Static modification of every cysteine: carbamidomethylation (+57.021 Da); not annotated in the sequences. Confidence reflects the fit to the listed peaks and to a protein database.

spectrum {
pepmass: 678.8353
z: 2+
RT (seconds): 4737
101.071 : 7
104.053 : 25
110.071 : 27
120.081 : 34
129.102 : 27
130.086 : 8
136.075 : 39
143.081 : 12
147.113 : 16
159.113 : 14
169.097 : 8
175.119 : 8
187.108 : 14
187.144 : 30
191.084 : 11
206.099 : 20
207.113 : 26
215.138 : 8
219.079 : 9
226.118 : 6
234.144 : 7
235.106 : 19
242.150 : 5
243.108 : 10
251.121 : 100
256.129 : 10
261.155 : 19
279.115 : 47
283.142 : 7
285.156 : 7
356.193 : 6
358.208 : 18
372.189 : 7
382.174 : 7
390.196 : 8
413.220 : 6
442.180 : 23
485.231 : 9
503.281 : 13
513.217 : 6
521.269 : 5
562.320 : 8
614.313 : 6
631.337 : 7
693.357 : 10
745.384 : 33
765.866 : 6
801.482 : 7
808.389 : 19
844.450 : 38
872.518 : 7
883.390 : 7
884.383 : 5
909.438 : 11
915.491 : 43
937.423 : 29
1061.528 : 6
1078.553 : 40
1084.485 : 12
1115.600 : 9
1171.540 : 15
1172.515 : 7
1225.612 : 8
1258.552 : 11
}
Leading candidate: MFYAVNQLENK, probability 0.99
Calculated monoisotopic mass: 1355.6544 Da | Intensity explained: 61% | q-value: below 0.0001 | Source protein: Probable cytosol aminopeptidase (pepA, A0ABN3ZFQ5) | Taxon: Bacillus atrophaeus
Explained peaks: 101.071 (imm(Q)), 104.053 (imm(M)), 120.081 (imm(F)), 129.102 (y1-H2O), 130.086 (y1-NH3), 136.075 (imm(Y)), 147.113 (y1), 207.113 (int(YA-CO)), 235.106 (int(YA)), 242.150 (int(QL)), 243.108 (int(NQ)), 251.121 (a2), 261.155 (y2), 279.115 (b2), 372.189 (y3-H2O), 382.174 (int(FYA)), 390.196 (y3), 442.180 (b3), 503.281 (y4), 513.217 (b4), 614.313 (y5-NH3), 631.337 (y5), 745.384 (y6), 844.450 (y7), 915.491 (y8), 1061.528 (y9-NH3), 1078.553 (y9), 1225.612 (y10)
Likely also present: LGNAEAGAILSNVK/2 at m/z 678.88, with 285.156 (b3), 356.193 (b4), 485.231 (b5), 801.482 (y8), 872.518 (y9)

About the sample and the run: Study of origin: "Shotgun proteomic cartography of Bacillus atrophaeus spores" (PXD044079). The origin of the sample is Bacillus atrophaeus ATCC 9372. Recorded for this sample: strain: ATCC 9372; material: spores; extract: SDS-PAGE single band, trypsin digest. Enzyme used for proteolysis: trypsin. Acquisition instrument: Q Exactive HF.